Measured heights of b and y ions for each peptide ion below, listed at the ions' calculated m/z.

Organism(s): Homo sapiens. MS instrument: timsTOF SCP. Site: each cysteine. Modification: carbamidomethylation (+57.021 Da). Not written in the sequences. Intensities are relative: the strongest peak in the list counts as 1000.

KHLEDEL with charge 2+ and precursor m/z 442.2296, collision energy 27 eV
266.161, 432 [b2]
379.245, 737 [b3]
505.214, 542 [y4]
508.288, 779 [b4]
623.315, 1000 [b5]
752.357, 805 [b6]
755.357, 268 [y6]

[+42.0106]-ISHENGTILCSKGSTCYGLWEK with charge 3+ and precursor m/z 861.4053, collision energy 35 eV
447.719, 882 [b8++]
504.261, 792 [b9++]
781.348, 1000 [b7]
788.350, 965 [y13++]
844.892, 688 [y14++]
894.406, 472 [b16++]
894.432, 729 [b8]
901.434, 701 [y15++]
1007.516, 396 [b9]
1056.482, 479 [y8]

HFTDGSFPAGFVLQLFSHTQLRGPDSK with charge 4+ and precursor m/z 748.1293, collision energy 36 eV
234.145, 522 [y2]
349.172, 568 [y3]
480.714, 800 [b9++]
632.293, 807 [b12++]
645.263, 600 [b6]
659.347, 484 [y6]
686.852, 426 [y12++]
792.331, 1000 [b7]
807.423, 781 [y14++]
809.407, 690 [b15++]
913.500, 432 [y16++]
1015.545, 755 [y18++]

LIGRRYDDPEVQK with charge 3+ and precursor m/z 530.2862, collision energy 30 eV
275.171, 129 [y2]
374.240, 92 [y3]
380.235, 199 [b6++]
437.748, 321 [b7++]
495.262, 393 [b8++]
497.230, 59 [y8++]
543.788, 297 [b9++]
575.280, 76 [y9++]
600.335, 242 [y5]
608.309, 1000 [b10++]
657.844, 236 [b11++]
715.362, 114 [y6]
721.873, 159 [b12++]
738.384, 225 [y12++]
759.462, 116 [b6]
830.389, 155 [y7]
874.489, 188 [b7]
989.516, 245 [b8]

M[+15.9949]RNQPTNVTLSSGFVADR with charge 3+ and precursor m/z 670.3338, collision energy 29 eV
429.698, 599 [b7++]
479.232, 803 [b8++]
529.756, 1000 [b9++]
546.245, 567 [b4]
607.320, 439 [y5]
664.341, 586 [y6]
751.373, 854 [y7]
775.375, 758 [b14++]
838.405, 299 [y8]
858.389, 573 [b7]
951.489, 586 [y9]
1052.537, 198 [y10]
1058.505, 388 [b9]

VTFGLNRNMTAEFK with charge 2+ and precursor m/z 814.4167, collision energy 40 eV
294.181, 818 [y2]
405.213, 504 [b4]
423.224, 958 [y3]
494.261, 661 [y4]
518.297, 1000 [b5]
726.349, 479 [y6]
840.392, 587 [y7]
1334.652, 446 [b12]

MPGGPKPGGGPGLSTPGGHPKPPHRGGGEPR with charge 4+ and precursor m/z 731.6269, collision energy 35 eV
272.172, 529 [y2]
333.176, 375 [b7++]
343.143, 442 [b4]
495.745, 586 [b12++]
515.257, 327 [y5]
530.276, 1000 [y10++]
552.287, 250 [b13++]
568.291, 553 [b6]
594.323, 361 [y11++]
642.850, 659 [y12++]
646.327, 534 [b15++]
711.379, 96 [y13++]
723.364, 418 [b17++]
728.380, 471 [y7]
768.401, 385 [y15++]
779.387, 236 [b9]
816.927, 423 [y16++]
820.404, 664 [b19++]
836.408, 245 [b10]
867.451, 389 [y17++]
910.967, 664 [y18++]
990.483, 101 [b12]
1103.567, 106 [b13]
1190.599, 336 [b14]